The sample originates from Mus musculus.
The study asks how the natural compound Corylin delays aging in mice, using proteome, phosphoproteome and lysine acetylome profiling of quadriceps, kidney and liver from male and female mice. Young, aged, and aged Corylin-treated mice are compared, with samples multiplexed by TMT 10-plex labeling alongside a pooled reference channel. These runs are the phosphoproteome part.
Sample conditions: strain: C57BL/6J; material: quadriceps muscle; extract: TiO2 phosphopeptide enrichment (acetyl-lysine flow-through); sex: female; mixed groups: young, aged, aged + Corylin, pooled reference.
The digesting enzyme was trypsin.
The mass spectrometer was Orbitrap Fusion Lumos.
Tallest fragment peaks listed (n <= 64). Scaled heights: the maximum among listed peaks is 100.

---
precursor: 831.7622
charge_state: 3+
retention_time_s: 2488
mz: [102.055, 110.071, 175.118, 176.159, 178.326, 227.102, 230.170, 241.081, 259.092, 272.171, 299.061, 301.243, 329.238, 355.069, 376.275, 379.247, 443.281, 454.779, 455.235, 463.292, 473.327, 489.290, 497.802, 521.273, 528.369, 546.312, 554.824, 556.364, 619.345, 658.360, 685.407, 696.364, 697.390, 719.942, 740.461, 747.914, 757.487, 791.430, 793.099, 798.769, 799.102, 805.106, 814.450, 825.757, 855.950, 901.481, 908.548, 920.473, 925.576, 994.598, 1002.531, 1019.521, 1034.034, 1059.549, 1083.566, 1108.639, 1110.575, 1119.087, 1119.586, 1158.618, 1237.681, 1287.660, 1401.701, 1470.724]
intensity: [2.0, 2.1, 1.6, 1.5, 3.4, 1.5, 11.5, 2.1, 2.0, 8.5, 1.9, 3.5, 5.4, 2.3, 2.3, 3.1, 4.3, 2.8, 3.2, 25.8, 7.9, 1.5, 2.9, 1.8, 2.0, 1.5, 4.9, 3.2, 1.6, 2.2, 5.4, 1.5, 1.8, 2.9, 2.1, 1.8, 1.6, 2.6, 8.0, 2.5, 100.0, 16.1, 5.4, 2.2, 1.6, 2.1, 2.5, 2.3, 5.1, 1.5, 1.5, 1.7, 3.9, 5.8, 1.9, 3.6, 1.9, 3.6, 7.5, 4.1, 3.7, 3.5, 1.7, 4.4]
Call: [+229.1629]-VNLEESTGVENS[+79.9663]PAGARPK[+229.1629] (99%)
Calculated mass: 2492.2678 Da
Precursor error: -1.2 ppm
Intensity explained: 76%
Bonds covered: 15 of 18
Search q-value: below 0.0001
Species: Mus musculus
Residues the ladder does not order: P13-A14, G15-R17
Fragment assignments:
  102.055 immonium E
  230.170 cleaved tag
  241.081 internal-EE-H2O
  259.092 internal-EE
  301.243 a1
  329.238 b1
  376.275 y1
  379.247 y5^2
  443.281 b2
  454.779 y7-NH3^2
  463.292 y7^2
  473.327 y2
  497.802 y8-H3PO4^2
  528.369 a3
  554.824 y9-H3PO4^2
  556.364 b3
  619.345 y10-H3PO4^2
  685.407 b4
  697.390 y12-H3PO4^2
  740.461 y5-NH3
  747.914 y13-H3PO4^2
  757.487 y5
  791.430 y14-H3PO4^2
  799.102 prec-H3PO4^3
  814.450 b5
  825.757 prec-H2O^3
  855.950 y15-H3PO4^2
  901.481 b6
  908.548 y7-NH3
  920.473 y16-H3PO4^2
  925.576 y7
  994.598 y8-H3PO4
  1002.531 b7
  1034.034 y18-H3PO4^2
  1059.549 b8
  1108.639 y9-H3PO4
  1158.618 b9
  1237.681 y10-H3PO4
  1287.660 b10
  1401.701 b11
  1470.724 b12-H3PO4